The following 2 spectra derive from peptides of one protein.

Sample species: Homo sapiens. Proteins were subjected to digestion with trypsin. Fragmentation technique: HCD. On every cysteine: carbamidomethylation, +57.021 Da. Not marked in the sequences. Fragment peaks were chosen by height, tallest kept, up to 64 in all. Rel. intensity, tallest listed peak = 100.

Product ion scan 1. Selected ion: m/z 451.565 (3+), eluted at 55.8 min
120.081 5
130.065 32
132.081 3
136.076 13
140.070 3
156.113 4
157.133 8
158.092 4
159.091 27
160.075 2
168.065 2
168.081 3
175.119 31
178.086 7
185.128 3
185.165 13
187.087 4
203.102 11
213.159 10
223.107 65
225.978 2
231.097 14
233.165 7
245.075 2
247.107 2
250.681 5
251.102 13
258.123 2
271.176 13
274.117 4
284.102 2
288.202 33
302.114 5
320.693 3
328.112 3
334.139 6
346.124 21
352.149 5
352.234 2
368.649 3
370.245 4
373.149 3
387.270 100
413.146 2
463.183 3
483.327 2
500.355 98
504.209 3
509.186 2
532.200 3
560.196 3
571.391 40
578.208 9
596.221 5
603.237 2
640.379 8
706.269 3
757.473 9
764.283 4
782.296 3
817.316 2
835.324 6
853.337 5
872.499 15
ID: SYTEDWAIVIR
Probability correct: 99%
Could also be: none
Peak labels:
120.081 5 unassigned
130.065 32 unassigned
132.081 3 unassigned
136.076 13 immonium Y
140.070 3 unassigned
156.113 4 unassigned
157.133 8 internal-AI-CO
158.092 4 y1-NH3
159.091 27 immonium W
160.075 2 unassigned
168.065 2 unassigned
168.081 3 unassigned
175.119 31 y1
178.086 7 unassigned
185.128 3 internal-AI
185.165 13 internal-IV-CO
187.087 4 unassigned
203.102 11 internal-TE-CO
213.159 10 internal-IV
223.107 65 a2
225.978 2 unassigned
231.097 14 internal-TE
233.165 7 unassigned
245.075 2 internal-ED
247.107 2 unassigned
250.681 5 y4 2+
251.102 13 b2
258.123 2 internal-WA
271.176 13 y2-NH3
274.117 4 internal-DW-CO
284.102 2 unassigned
288.202 33 y2
302.114 5 internal-DW
320.693 3 unassigned
328.112 3 internal-TED-H2O
334.139 6 b3-H2O
346.124 21 internal-TED
352.149 5 b3
352.234 2 unassigned
368.649 3 unassigned
370.245 4 y3-NH3
373.149 3 internal-DWA
387.270 100 y3
413.146 2 unassigned
463.183 3 b4-H2O
483.327 2 y4-NH3
500.355 98 y4
504.209 3 unassigned
509.186 2 internal-YTED
532.200 3 internal-TEDW
560.196 3 unassigned
571.391 40 y5
578.208 9 b5-H2O
596.221 5 b5
603.237 2 unassigned
640.379 8 unassigned
706.269 3 unassigned
757.473 9 y6
764.283 4 b6-H2O
782.296 3 b6
817.316 2 unassigned
835.324 6 b7-H2O
853.337 5 b7
872.499 15 y7

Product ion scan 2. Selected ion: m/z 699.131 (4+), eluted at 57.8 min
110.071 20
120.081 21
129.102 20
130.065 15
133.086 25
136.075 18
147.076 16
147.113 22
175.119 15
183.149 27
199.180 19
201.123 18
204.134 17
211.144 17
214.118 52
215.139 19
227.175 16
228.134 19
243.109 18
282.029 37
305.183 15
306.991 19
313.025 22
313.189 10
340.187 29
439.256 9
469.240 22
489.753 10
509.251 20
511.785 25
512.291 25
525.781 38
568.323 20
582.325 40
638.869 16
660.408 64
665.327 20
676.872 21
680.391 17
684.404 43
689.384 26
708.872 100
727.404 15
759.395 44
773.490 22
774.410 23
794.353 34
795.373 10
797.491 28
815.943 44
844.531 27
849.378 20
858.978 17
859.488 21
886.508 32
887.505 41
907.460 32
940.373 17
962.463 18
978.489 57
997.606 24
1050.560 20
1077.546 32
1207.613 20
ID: VNVTHKEEIILTPIEVAIEDM[Oxidation]QKK
Probability correct: 99%
Could also be: none
Peak labels:
110.071 20 immonium H
120.081 21 unassigned
129.102 20 y1-H2O
130.065 15 unassigned
133.086 25 unassigned
136.075 18 unassigned
147.076 16 unassigned
147.113 22 y1
175.119 15 unassigned
183.149 27 unassigned
199.180 19 unassigned
201.123 18 unassigned
204.134 17 unassigned
211.144 17 unassigned
214.118 52 b2
215.139 19 unassigned
227.175 16 unassigned
228.134 19 unassigned
243.109 18 unassigned
282.029 37 unassigned
305.183 15 unassigned
306.991 19 unassigned
313.025 22 unassigned
313.189 10 b3
340.187 29 internal-PIE
439.256 9 internal-PIEV
469.240 22 b8 2+
489.753 10 y8 2+
509.251 20 unassigned
511.785 25 unassigned
512.291 25 unassigned
525.781 38 b9 2+
568.323 20 unassigned
582.325 40 b10 2+
638.869 16 b11 2+
660.408 64 unassigned
665.327 20 y5
676.872 21 y12-CH4SO 2+
680.391 17 b12-H2O 2+
684.404 43 unassigned
689.384 26 b12 2+
708.872 100 y12 2+
727.404 15 unassigned
759.395 44 y13 2+
773.490 22 unassigned
774.410 23 unassigned
794.353 34 unassigned
795.373 10 unassigned
797.491 28 unassigned
815.943 44 y14 2+
844.531 27 unassigned
849.378 20 unassigned
858.978 17 b15 2+
859.488 21 unassigned
886.508 32 unassigned
887.505 41 unassigned
907.460 32 y7
940.373 17 unassigned
962.463 18 unassigned
978.489 57 y8
997.606 24 unassigned
1050.560 20 b9
1077.546 32 y9
1207.613 20 unassigned

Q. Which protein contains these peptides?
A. Dedicator of cytokinesis protein 7 (DOCK7, Q96N67).